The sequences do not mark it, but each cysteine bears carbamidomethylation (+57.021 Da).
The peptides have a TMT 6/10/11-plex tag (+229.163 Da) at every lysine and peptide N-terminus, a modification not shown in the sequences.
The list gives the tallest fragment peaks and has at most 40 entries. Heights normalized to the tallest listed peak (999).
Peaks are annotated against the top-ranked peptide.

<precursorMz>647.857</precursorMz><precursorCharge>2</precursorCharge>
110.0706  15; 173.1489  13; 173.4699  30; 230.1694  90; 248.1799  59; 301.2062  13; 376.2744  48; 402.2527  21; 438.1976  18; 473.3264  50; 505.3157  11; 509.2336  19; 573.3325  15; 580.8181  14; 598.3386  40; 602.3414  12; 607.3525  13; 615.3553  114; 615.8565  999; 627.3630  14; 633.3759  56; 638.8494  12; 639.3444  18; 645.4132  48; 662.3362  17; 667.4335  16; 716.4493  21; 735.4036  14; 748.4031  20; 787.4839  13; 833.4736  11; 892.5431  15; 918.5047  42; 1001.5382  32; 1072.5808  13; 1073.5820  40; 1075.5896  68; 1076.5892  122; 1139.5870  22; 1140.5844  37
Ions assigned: precursor-CH4SO^2+ = 615.8565; tag ion = 230.1694; y3 = 633.3759; y1 = 376.2744; y6 = 918.5047; b4-CH4SO = 598.3386; y4 = 748.4031; precursor-NH3^2+ = 639.3444; b4 = 662.3362; precursor-H2O^2+ = 638.8494; y2 = 505.3157
ID: M(+15.99)GLDQEK [almost certain, 99%]
Modifications: oxidation on M1; Protein: Phenol 2-monooxygenase-like protein (CTHT_0016100, G0S261); Position in protein: 598-604; Observed mass: 1293.699 Da; Residues the ladder does not order: G2-L3

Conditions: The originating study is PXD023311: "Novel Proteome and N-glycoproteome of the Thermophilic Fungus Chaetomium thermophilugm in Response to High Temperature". Organism: Thermochaetoides thermophila. Experimental condition: strain: CGMCC 3.17990; material: mycelium; medium: CCM medium; time: 3 days growth; temperature: 30, 50 and 55 °C mixed in one TMT set; fraction: 12. The protease used was trypsin. Precursors were fragmented using HCD; instrument: Q Exactive Plus.